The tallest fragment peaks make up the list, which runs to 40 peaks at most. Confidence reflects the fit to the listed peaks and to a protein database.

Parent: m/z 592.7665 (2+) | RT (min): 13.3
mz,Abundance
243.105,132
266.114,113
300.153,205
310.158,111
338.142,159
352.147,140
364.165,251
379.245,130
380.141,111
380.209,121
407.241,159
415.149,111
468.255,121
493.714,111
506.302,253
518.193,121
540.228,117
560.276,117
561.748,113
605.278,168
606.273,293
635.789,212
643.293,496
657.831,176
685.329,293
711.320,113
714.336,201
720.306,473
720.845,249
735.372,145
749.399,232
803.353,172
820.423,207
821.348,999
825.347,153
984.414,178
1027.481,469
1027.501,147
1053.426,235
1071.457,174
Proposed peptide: LSYTDQGMNR
Confidence: secure
Calculated mass: 1183.5292 Da
Mass error: -9.0 ppm
Bonds covered: 4 of 9
Measured neutral mass: 1183.518 Da
Cleavage: one end was not made by the enzyme
Residues the ladder does not order: L1-S2, Q6-R10
Fragment assignments:
ion	m/z
y6-NH3++	352.147
int YTD	380.141
y5	605.278
y6	720.306
y7	821.348
y8	984.414
y9-H2O	1053.426

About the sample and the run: Protein cleavage by trypsin.